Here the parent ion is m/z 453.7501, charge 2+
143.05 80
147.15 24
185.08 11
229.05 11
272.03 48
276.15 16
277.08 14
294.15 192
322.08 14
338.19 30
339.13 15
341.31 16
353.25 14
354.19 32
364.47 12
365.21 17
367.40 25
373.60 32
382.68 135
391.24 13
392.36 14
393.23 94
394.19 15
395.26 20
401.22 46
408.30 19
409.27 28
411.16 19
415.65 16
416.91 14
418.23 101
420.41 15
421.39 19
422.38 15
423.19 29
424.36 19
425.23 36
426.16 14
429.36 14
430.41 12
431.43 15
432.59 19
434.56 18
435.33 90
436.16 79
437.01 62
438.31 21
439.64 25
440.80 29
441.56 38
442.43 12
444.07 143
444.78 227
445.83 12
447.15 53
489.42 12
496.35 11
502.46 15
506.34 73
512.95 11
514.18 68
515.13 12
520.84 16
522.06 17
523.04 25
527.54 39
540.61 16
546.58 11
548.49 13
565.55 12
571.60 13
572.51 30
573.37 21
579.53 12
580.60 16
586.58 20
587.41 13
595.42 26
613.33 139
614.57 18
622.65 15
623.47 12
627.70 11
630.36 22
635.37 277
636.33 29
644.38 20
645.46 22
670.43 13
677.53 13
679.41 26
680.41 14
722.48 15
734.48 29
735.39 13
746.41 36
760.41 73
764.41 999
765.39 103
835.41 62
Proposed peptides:
  AAEELVFK | very strong
PTMs: none
Molecular formula: C42H67N9O13
Calculated monoisotopic mass: 905.4858 Da
Precursor error: -0.2 ppm
Matched intensity: 61%
Assignments: b2 (143.05); y1 (147.15); b3 (272.03); y2 (294.15); y6(2+) (382.68); y3 (393.23); y3 13C (394.19); b4 (401.22); y7(2+) (418.23); prec-H2O(2+) (444.78); y4 (506.34); b5 (514.18); b5 13C (515.13); b6 (613.33); y5 (635.37); y5 13C (636.33); y6-H2O (746.41); b7 (760.41); y6 (764.41); y6 13C (765.39); y7 (835.41)

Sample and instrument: Protease used: trypsin. The measurements used LTQ Orbitrap Velos as the mass spectrometer and CID for fragmentation. Low-resolution MS/MS; allow 0.5 m/z on fragment masses.